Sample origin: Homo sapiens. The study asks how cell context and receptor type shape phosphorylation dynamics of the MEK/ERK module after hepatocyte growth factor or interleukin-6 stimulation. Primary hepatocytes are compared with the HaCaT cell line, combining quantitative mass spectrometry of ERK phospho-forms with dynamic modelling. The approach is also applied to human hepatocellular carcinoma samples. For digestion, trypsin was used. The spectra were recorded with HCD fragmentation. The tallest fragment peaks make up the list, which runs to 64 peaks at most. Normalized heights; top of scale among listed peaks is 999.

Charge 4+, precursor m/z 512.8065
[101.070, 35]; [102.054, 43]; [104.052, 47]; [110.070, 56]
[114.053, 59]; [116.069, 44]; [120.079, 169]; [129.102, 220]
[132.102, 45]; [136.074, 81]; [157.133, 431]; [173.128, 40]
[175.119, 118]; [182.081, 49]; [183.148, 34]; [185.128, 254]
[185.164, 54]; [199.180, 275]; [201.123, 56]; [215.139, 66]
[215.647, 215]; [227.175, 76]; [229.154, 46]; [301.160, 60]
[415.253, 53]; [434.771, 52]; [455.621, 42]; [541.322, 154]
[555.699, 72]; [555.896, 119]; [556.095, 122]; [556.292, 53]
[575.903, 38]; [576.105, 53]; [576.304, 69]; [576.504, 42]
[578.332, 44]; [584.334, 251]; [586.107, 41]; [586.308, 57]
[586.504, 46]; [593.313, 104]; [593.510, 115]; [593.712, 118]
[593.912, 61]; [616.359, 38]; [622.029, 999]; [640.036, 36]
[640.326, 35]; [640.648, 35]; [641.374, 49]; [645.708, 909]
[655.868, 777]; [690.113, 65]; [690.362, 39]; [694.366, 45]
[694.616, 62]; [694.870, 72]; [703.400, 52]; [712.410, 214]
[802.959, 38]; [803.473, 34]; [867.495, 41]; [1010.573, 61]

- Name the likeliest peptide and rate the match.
  1. LALEQERILNPLLDRVR - very strong, 98%

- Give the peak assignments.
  {"101.07": "Q immonium", "102.05": "E immonium", "157.13": "a2", "175.12": "y1", "185.13": "b2", "199.18": "int. IL-28", "215.65": "y3(2+)", "227.18": "int. IL", "434.77": "y7(2+)", "455.62": "y11(3+)", "541.32": "y13(3+)", "584.33": "y14(3+)", "622.03": "y15(3+)", "641.37": "y5-17", "645.71": "y16(3+)", "802.96": "y13-17(2+)"}

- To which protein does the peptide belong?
  Plakophilin-3 (PKP3, Q9Y446), residues 649 to 665.

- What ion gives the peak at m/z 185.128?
  The annotation at m/z 185.128 is b2, which stands for the first 2 residues (LA), charge 1+.

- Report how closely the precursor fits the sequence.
  m/z calculated: 512.8048. Resulting error: +3.3 ppm.

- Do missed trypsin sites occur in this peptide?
  2 in total, after R7 and R15.